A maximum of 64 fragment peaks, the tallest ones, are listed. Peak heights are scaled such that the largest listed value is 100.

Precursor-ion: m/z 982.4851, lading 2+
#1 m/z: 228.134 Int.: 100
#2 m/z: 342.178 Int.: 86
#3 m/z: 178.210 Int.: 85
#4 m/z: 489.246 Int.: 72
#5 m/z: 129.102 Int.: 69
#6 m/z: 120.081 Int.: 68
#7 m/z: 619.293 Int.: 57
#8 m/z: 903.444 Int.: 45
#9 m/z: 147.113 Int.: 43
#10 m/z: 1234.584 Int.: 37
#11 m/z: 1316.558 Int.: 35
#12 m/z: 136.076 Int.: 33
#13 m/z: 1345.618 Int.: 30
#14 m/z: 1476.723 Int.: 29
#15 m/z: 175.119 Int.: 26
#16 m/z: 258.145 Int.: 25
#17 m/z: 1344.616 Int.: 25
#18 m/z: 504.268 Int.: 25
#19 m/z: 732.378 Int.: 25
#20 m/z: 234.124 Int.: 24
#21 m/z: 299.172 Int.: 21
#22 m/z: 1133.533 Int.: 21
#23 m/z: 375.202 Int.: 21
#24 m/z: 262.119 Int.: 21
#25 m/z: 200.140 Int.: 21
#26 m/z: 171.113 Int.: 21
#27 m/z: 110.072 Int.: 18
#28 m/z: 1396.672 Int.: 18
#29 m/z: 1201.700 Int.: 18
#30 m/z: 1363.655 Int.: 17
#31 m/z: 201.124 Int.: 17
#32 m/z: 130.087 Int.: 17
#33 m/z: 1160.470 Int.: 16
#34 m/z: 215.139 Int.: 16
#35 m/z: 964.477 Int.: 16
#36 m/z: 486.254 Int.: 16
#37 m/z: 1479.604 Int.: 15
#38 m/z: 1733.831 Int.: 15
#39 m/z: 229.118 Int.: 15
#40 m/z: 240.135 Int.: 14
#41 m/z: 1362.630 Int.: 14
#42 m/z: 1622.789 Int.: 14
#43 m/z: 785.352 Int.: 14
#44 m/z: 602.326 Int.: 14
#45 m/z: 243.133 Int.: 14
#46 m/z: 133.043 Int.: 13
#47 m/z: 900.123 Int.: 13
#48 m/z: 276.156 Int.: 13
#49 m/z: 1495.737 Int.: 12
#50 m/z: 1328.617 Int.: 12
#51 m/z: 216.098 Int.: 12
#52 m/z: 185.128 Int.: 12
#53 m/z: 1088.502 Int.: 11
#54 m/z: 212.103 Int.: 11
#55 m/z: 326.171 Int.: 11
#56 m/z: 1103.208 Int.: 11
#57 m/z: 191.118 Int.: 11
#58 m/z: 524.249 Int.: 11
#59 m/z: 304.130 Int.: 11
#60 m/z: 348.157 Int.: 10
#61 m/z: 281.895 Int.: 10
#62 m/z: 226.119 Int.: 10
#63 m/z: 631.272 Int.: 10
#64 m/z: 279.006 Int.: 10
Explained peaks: 147.113 is y1 +K; 276.156 is y2 +E; 504.268 is y4 +EV; 619.293 is y5 +N[+0.9840]; 732.378 is y6 +L; 903.444 is y8 +GN; 1133.533 is y10 +TE; 1234.584 is y11 +T; 1362.630 is y12 +Q; 1622.789 is y14 +FI; 602.326 is b5; 129.102 is y1-H2O; 130.087 is y1-NH3; 258.145 is y2-H2O; 486.254 is y4-H2O; 1344.616 is y12-H2O; 200.140 is int. NL-CO; 201.124 is int. IN[+0.9840]-CO; 228.134 is int. NL; 229.118 is int. IN[+0.9840]; 120.081 is Imm-F; 1345.618 is y12-H2O isotope; 1363.655 is y12 isotope
Candidates, best first:
#1 [+42.0106]-AIN[+0.9840]FIQTTEGNLN[+0.9840]EVEK | 90%
Modifications: acetylation on the N-terminus, deamidation on N3 and deamidation on N13; Calculated mass: 1962.9422 Da; Precursor error: +6.8 ppm; Matched intensity: 46%

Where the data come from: This one is from Borreliella burgdorferi. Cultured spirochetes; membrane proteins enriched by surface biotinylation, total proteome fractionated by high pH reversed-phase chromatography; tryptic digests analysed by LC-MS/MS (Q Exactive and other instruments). The sample: run type: fraction series; strain: B31-5A4; extract: total proteome, high pH reversed-phase fractionation; fraction: fraction 13.